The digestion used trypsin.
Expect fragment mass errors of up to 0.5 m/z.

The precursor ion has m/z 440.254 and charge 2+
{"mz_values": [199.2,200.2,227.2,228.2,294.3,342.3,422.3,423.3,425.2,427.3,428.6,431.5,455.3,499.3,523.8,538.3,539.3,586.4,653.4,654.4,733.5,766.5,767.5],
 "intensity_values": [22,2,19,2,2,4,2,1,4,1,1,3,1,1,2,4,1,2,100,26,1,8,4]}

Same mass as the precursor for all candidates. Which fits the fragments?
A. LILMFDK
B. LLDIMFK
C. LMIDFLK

Choice B (LLDIMFK).

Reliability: 95%
What each peak is: a2 (199.2); b2 (227.2); y2 (294.3); b3 (342.3); y3 (425.2); precursor-H2O++ (431.5); b4 (455.3); y4 (538.3); y4 iso1 (539.3); b5 (586.4); y5 (653.4); y5 iso1 (654.4); b6 (733.5); y6 (766.5); y6 iso1 (767.5)